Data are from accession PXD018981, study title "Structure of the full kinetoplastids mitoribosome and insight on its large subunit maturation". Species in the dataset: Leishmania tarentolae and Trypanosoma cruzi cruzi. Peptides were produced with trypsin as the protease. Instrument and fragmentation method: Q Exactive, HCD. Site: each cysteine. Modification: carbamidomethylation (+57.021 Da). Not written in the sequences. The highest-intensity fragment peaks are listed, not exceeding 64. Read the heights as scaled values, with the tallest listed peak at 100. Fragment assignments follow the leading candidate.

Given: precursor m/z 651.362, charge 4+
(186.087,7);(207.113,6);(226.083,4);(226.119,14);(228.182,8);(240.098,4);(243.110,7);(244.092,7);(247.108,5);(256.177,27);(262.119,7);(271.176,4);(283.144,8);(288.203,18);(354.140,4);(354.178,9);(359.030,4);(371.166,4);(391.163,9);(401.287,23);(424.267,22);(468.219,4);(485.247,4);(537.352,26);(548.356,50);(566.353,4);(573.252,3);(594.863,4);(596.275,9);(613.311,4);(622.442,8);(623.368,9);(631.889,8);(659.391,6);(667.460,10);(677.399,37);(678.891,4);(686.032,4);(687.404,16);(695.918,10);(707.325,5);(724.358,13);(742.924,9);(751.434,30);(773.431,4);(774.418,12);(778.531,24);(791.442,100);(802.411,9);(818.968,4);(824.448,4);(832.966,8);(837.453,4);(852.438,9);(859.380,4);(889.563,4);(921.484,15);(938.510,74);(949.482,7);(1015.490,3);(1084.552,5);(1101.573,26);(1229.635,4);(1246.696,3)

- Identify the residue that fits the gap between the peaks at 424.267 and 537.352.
  A gap of 113.085 fits leucine or isoleucine (L/I), residue mass 113.084.

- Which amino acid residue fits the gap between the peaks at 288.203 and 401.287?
  The spacing of 113.084 matches leucine or isoleucine (L/I), whose residue mass is 113.084.

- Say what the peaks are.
    288.20 y2 +IR
  401.29 y3 +L
  548.36 y4 +F
  677.40 y5 +E
  791.44 y6 +N
  938.51 y7 +F
  1101.57 y8 +Y
  1229.64 y9 +Q
  256.18 b2 +RV
  424.27 b4 +PA
  537.35 b5 +L
  778.53 b7 +LK
  566.35 b10 2+ +PQQ
  594.86 b11 2+ +G
  687.40 b13 2+ +GQ
  751.43 b14 2+ +Q
  832.97 b15 2+ +Y
  271.18 y2-NH3
  659.39 y5-H2O
  773.43 y6-H2O
  774.42 y6-NH3
  921.48 y7-NH3
  1084.55 y8-NH3
  678.89 b13-NH3 2+
  742.92 b14-NH3 2+
  824.45 b15-NH3 2+
  228.18 a2
  186.09 internal-QG
  226.08 internal-NE-H2O
  226.12 internal-PQ
  243.11 internal-QGG
  244.09 internal-NE
  262.12 internal-FN
  354.18 internal-PQQ
  371.17 internal-QQGG
  391.16 internal-FNE
  468.22 internal-PQQGG
  596.28 internal-PQQGGQ

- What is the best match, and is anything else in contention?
  RVPALLKPQQGGQQYFNEFLIR (prob. 99%)

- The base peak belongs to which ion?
  The peak at m/z 791.442 is y6: the last 6 residues (NEFLIR), charge 1+.

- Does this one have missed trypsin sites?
  Missed cleavages: 1; C-terminal to R1.

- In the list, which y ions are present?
  y2, y3, y4, y5, y6, y7, y8 and y9.